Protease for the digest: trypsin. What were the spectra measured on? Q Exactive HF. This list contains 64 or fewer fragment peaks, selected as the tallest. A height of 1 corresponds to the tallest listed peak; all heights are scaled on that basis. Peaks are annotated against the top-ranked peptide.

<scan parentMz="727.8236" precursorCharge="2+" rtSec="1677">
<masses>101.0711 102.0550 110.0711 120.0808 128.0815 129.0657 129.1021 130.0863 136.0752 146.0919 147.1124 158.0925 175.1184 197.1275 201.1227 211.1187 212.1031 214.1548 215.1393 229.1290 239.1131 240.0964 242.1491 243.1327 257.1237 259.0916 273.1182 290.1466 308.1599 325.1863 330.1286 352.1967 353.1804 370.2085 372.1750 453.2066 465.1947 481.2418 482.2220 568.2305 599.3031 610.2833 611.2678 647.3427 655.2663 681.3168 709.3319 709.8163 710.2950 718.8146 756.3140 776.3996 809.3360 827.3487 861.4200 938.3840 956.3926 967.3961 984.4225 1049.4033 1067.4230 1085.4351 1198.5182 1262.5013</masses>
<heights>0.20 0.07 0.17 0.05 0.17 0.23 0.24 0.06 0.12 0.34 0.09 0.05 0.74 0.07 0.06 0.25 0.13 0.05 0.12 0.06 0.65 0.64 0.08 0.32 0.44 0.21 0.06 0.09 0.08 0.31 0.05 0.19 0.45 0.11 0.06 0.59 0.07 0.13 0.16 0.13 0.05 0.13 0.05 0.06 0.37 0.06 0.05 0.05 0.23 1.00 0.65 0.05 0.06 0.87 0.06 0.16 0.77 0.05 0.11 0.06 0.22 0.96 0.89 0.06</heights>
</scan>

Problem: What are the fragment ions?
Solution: 175.1184 -> y1 +R | 290.1466 -> y2 +D | 453.2066 -> y3 +Y | 568.2305 -> y4 +D | 655.2663 -> y5 +S | 756.3140 -> y6 +T | 827.3487 -> y7 +A | 956.3926 -> y8 +E | 1085.4351 -> y9 +E | 1198.5182 -> y10 +I | 257.1237 -> b2 +QQ | 370.2085 -> b3 +I | 158.0925 -> y1-NH3 | 273.1182 -> y2-NH3 | 809.3360 -> y7-H2O | 938.3840 -> y8-H2O | 1067.4230 -> y9-H2O | 239.1131 -> b2-H2O | 240.0964 -> b2-NH3 | 352.1967 -> b3-H2O | 353.1804 -> b3-NH3 | 481.2418 -> b4-H2O | 482.2220 -> b4-NH3 | 610.2833 -> b5-H2O | 611.2678 -> b5-NH3 | 681.3168 -> b6-H2O | 984.4225 -> b9-H2O | 101.0711 -> a1 | 229.1290 -> a2 | 718.8146 -> p-H2O^2 | 214.1548 -> int. QI-CO | 215.1393 -> int. IE-CO | 242.1491 -> int. QI | 243.1327 -> int. IE | 259.0916 -> int. EE | 330.1286 -> int. EEA | 372.1750 -> int. IEE | 102.0550 -> Imm-E | 136.0752 -> Imm-Y

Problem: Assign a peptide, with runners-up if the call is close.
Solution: QQIEEATSDYDR (near certain)

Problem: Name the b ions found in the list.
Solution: b2 and b3.